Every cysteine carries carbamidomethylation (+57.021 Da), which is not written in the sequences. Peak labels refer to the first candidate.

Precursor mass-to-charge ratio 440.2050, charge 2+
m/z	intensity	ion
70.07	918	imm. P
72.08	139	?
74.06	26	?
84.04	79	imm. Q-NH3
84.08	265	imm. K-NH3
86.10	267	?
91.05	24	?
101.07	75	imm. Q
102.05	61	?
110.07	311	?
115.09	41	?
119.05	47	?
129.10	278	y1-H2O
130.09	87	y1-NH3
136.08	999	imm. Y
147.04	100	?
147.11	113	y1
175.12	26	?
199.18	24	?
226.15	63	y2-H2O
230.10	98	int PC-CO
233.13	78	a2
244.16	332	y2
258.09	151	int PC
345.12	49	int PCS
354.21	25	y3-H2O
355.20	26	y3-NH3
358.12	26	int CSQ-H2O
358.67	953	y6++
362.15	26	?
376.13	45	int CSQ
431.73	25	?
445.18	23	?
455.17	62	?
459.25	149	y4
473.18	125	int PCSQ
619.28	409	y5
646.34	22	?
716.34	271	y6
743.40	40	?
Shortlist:
* YPCSQPK, almost certain
Formula: C38H58N10O12S
Calculated monoisotopic mass: 878.3956 Da
Bond coverage: 5 of 6
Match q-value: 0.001
Protein: EML1_2 (MEDL_64875, A0A8S3VAL6)
Organism: Mytilus edulis
Neutral mass: 878.395 Da
Order taken from the database: S4-Q5

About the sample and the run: Source organism: Mytilus edulis. Sample conditions: material: digestive gland mitochondria; extract: phosphoprotein enrichment; treatment: hypoxia-reoxygenation (10 min anoxia, 15 min reoxygenation). Digested with trypsin. The mass spectrometer used for acquisition was Q Exactive.